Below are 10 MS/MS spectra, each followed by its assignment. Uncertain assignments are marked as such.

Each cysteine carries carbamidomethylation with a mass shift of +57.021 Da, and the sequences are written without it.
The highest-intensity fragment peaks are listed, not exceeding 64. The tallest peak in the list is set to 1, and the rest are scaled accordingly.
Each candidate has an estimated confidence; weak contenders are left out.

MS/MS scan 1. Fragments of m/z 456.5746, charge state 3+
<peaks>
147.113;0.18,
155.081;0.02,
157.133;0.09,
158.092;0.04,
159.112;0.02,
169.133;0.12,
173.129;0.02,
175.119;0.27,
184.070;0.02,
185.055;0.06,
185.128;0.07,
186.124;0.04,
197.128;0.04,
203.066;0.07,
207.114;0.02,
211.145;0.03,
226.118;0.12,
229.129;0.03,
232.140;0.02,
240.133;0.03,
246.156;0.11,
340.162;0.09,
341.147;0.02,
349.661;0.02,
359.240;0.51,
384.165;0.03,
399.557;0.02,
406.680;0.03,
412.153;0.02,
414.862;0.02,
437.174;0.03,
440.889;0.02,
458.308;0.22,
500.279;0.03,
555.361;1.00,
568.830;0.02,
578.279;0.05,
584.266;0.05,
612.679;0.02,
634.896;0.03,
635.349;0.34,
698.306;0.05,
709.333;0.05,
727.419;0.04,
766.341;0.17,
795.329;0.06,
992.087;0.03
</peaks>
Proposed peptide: DDKPQNNPVLAR with an M+1 precursor (prob. 0.99)
Intensity explained: 69%; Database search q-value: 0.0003; Protein match: TRP homologous cation channel protein (spe-41, G5EF09); Location: 810-821
Annotation: y1 = 175.12 | y2 = 246.16 | y3 = 359.24 | y4 = 458.31 | y5 = 555.36 | y10(2+) = 568.83 | b5 = 584.27 | b6 = 698.31 | b6(2+) = 349.66 | b7(2+) = 406.68 | y1-NH3 = 158.09 | y2-NH3 = 229.13 | b3-H2O = 341.15 | b7-NH3 = 795.33 | a2 = 203.07 | internal-LA-CO = 157.13 | internal-PV-CO = 169.13 | internal-LA = 185.13 | internal-PV = 197.13 | internal-PQ = 226.12 | internal-PQN = 340.16

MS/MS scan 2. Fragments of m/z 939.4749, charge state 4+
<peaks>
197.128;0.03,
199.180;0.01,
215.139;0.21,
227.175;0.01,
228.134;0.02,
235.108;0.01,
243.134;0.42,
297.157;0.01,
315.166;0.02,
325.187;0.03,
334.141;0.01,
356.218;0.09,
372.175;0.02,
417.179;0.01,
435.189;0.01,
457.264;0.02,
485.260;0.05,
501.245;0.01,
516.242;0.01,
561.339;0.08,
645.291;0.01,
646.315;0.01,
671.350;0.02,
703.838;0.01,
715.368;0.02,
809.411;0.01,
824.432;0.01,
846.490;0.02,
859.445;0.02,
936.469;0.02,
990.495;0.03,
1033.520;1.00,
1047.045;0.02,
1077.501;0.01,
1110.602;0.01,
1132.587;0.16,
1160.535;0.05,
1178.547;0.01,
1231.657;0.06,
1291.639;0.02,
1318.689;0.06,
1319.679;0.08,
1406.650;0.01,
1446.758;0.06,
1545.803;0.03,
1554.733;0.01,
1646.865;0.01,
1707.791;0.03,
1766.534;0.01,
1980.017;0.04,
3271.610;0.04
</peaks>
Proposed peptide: LEIEPVQVSHDQDATLN(deam)FATVQSVVPGAHGLYYR (prob. 0.85)
Intensity explained: 82%; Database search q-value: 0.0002; Protein match: AMPK1_CBM domain-containing protein (CELE_F46H5.7, H2L049); Location: 16-49
Annotation: y3 = 501.25 | y5 = 671.35 | y8 = 936.47 | y9 = 1033.52 | y11 = 1231.66 | y12 = 1318.69 | y13 = 1446.76 | y14 = 1545.80 | y15 = 1646.87 | y16(2+) = 859.45 | y18(2+) = 990.50 | y19(2+) = 1047.05 | b2 = 243.13 | b3 = 356.22 | b4 = 485.26 | b10 = 1132.59 | y13-NH3(2+) = 715.37 | a2 = 215.14 | a4 = 457.26 | internal-PV = 197.13 | internal-VQ = 228.13 | internal-QVS-H2O = 297.16 | internal-QVS = 315.17 | internal-PVQ = 325.19 | internal-N(deam)FA = 334.14 | internal-EIE = 372.18 | internal-N(deam)FAT = 435.19

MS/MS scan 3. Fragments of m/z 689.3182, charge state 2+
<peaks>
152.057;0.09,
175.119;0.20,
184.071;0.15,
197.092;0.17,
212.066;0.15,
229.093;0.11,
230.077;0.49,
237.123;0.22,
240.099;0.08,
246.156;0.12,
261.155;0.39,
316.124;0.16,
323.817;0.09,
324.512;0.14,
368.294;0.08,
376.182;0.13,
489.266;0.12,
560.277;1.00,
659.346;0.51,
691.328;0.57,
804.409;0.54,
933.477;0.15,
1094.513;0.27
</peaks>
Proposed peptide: no confident match

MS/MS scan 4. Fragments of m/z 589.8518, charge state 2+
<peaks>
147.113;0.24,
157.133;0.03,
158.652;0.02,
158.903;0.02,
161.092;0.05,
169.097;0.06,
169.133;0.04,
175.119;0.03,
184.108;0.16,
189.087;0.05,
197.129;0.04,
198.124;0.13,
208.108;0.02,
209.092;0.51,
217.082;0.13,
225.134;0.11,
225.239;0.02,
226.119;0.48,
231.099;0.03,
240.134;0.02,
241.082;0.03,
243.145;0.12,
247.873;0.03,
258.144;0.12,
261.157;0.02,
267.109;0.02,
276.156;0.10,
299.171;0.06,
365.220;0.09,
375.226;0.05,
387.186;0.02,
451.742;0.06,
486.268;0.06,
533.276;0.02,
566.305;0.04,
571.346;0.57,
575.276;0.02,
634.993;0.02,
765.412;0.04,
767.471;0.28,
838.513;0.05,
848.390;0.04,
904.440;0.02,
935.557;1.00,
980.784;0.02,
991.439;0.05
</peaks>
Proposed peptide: NKPAPVPVVEK with an M+1 precursor (prob. 0.99)
Intensity explained: 65%; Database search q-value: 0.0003; Protein match: Histone H1 (CELE_ZK484.3, O44895); Location: 89-99
Annotation: y1 = 147.11 | y2 = 276.16 | y3 = 375.23 | y5 = 571.35 | y7 = 767.47 | y8 = 838.51 | y9 = 935.56 | b2 = 243.15 | y2-H2O = 258.14 | b2-H2O = 225.13 | b2-NH3 = 226.12 | internal-PA = 169.10 | internal-PV-CO = 169.13 | internal-PV = 197.13 | internal-PAPV = 365.22

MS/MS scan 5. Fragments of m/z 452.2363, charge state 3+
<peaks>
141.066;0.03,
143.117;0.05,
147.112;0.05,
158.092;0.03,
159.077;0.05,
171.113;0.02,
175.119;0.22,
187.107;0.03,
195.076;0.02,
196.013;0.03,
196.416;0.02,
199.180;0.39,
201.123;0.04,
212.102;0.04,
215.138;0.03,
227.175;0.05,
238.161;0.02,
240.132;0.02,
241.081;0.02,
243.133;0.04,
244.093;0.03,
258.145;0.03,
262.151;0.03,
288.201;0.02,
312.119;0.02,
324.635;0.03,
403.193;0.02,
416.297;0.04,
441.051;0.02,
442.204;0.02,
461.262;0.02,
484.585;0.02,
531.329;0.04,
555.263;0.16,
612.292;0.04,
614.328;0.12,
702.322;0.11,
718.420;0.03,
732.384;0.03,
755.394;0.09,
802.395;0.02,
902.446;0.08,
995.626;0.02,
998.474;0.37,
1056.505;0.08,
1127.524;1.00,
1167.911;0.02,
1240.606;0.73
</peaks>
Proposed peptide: LLENENYFRR with an M+1 precursor (prob. 0.98)
Intensity explained: 72%; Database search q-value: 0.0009; Protein match: Chromodomain-helicase-DNA-binding protein 1 (chd-1, O17909); Location: 92-101
Annotation: y1 = 175.12 | y5 = 755.39 | y7 = 998.47 | y8 = 1127.52 | y9 = 1240.61 | b2 = 227.18 | y1-NH3 = 158.09 | y3-NH3 = 461.26 | y8-H2O(2+) = 555.26 | y9-NH3(2+) = 612.29 | a2 = 199.18 | internal-LE-CO = 215.14 | internal-LE = 243.13 | internal-EN = 244.09

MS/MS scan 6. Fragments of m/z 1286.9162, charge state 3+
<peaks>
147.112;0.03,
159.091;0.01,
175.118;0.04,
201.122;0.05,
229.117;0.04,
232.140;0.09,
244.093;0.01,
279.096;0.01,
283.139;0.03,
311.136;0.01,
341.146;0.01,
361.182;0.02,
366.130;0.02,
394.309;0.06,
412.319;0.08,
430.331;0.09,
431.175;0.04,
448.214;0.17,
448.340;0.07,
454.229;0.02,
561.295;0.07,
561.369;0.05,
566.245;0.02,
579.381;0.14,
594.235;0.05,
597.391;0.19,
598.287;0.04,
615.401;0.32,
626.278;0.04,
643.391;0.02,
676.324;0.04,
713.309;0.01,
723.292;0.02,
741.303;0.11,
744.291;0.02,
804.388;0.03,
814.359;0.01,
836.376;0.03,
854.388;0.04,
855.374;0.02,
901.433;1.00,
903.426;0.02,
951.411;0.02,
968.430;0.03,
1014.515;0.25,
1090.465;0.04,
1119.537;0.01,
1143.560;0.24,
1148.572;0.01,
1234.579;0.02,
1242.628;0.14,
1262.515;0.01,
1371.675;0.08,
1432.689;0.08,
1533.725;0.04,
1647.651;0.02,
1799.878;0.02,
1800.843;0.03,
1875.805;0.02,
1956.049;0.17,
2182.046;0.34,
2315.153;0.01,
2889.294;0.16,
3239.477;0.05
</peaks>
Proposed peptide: DISDYFLNPGQLSDSEFEGDQQEVELPQDISEGR with an M+2 precursor (prob. 0.95)
Intensity explained: 59%; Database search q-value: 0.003; Protein match: Brix domain-containing protein (lpd-6, O44991); Location: 260-293
Annotation: y1 = 175.12 | y2 = 232.14 | y3 = 361.18 | y4 = 448.21 | y5 = 561.30 | y6 = 676.32 | y7 = 804.39 | y8 = 901.43 | y9 = 1014.52 | y10 = 1143.56 | y11 = 1242.63 | y12 = 1371.68 | y26 = 2889.29 | b2 = 229.12 | b4 = 431.18 | b5 = 594.24 | b6 = 741.30 | b7 = 854.39 | b8 = 968.43 | b6-H2O = 723.29 | b7-H2O = 836.38 | b8-NH3 = 951.41 | a2 = 201.12 | a5 = 566.25 | a6 = 713.31 | internal-DQ = 244.09 | internal-DY = 279.10 | internal-PGQ = 283.14 | internal-YF = 311.14 | internal-PQD = 341.15 | internal-SDY = 366.13 | internal-LPQD = 454.23

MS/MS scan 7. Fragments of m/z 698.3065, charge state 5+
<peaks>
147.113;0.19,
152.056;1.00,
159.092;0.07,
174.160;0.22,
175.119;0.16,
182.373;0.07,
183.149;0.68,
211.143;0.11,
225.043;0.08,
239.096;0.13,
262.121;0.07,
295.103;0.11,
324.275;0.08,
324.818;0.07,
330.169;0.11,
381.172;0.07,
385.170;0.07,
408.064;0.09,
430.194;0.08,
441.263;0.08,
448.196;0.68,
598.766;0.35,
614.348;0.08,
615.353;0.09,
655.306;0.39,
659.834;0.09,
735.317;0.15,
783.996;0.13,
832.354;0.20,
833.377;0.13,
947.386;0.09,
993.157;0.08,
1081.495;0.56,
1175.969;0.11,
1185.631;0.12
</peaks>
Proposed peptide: FYHPSEAPPISDHDYNFCIDYQNRGCQR with an M+1 precursor (prob. 0.90)
Intensity explained: 40%; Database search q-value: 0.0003; Protein match: C3H1-type domain-containing protein (CELE_Y53G8AR.9, Q9N3F7); Location: 75-102
Annotation: y1 = 175.12 | y8 = 1081.50 | y9(2+) = 598.77 | y10(2+) = 655.31 | y11(2+) = 735.32 | b3 = 448.20 | b6(2+) = 381.17 | b7 = 832.35 | b3-H2O = 430.19 | internal-PSEA = 385.17

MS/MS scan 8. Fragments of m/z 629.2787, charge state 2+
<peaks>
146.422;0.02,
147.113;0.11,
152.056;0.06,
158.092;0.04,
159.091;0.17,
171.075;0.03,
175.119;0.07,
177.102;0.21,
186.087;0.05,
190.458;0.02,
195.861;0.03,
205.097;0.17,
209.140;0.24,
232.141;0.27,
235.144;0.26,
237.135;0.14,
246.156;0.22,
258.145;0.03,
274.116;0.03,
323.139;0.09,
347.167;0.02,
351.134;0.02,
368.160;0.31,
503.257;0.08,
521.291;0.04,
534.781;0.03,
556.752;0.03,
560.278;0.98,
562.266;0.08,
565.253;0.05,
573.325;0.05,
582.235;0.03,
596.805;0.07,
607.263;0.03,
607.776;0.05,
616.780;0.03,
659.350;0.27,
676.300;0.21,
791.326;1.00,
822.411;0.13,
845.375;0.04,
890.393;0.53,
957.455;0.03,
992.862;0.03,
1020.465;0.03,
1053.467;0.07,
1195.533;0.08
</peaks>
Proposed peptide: GFYVN(deam)NSQDGR (prob. 0.98)
Intensity explained: 44%; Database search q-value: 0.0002; Protein match: Clustered mitochondria protein homolog (clu-1, P34466); Location: 251-261
Annotation: y1 = 175.12 | y2 = 232.14 | y3 = 347.17 | y6 = 676.30 | y7 = 791.33 | y8 = 890.39 | y9 = 1053.47 | b2 = 205.10 | b3 = 368.16 | y1-NH3 = 158.09 | a2 = 177.10

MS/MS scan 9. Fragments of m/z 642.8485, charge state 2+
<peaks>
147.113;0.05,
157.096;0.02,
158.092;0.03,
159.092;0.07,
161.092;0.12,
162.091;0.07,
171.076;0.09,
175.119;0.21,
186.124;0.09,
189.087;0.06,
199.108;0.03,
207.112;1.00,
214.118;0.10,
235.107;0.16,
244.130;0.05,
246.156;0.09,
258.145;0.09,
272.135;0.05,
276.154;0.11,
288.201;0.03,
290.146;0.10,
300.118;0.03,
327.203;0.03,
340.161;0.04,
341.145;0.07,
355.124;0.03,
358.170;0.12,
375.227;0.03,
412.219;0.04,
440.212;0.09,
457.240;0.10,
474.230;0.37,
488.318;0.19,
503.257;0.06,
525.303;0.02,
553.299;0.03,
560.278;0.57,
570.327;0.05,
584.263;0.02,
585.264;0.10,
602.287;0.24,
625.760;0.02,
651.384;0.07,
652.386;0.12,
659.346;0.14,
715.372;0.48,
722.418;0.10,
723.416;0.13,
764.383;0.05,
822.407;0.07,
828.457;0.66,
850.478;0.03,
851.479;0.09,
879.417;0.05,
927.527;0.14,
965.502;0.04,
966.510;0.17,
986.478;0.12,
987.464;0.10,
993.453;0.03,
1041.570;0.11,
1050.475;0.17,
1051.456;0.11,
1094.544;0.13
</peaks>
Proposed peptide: SGVNVLIQPSN(deam)R (prob. 0.98)
Intensity explained: 39%; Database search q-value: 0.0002; Protein match: Saccharopine dehydrogenase (aass-1, U4PFH6); Location: 59-70
Annotation: y1 = 175.12 | y2 = 290.15 | y4 = 474.23 | y5 = 602.29 | y6 = 715.37 | y7 = 828.46 | y8 = 927.53 | y9 = 1041.57 | b3 = 244.13 | b4 = 358.17 | b5 = 457.24 | b6 = 570.33 | y1-NH3 = 158.09 | y2-H2O = 272.14 | y5-NH3 = 585.26 | b4-H2O = 340.16 | b4-NH3 = 341.15 | b5-NH3 = 440.21 | b6-NH3 = 553.30 | internal-PSN(deam) = 300.12 | internal-NVL = 327.20

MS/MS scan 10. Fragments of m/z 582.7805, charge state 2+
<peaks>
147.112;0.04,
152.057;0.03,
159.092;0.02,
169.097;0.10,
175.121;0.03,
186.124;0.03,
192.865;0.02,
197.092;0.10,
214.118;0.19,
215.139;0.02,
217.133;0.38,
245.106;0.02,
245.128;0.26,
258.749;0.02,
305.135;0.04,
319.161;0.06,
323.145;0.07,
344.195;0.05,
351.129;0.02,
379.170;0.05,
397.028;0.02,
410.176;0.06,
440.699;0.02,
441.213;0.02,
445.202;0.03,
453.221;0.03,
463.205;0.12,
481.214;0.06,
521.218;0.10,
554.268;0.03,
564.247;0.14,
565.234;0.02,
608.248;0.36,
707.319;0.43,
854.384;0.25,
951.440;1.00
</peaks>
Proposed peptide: VNPFVSSDS(fo)GK (prob. 0.85)
Intensity explained: 77%; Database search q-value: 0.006; Protein match: Large ribosomal subunit protein uL24 (rpl-26, Q19869); Location: 3-13
Annotation: y1 = 147.11 | y3 = 319.16 | y5 = 521.22 | y6 = 608.25 | y7 = 707.32 | y8 = 854.38 | y9 = 951.44 | b2 = 214.12 | b2-NH3 = 197.09 | b4-NH3 = 441.21 | a2 = 186.12 | internal-PF-CO = 217.13 | internal-PF = 245.13 | internal-PFV = 344.20

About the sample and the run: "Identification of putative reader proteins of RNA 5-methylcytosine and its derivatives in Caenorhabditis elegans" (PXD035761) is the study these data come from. The material is from Caenorhabditis elegans. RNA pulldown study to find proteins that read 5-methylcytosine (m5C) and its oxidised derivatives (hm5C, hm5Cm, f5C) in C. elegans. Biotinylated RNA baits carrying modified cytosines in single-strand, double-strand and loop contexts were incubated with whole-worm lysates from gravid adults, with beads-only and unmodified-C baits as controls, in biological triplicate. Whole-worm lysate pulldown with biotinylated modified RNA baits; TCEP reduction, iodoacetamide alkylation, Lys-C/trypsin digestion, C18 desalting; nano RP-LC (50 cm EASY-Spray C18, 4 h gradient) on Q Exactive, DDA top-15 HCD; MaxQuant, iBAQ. Digestion: trypsin. MS/MS acquired on Q Exactive. Fragment m/z values are singly charged equivalents where a charge could be assigned, and as recorded otherwise.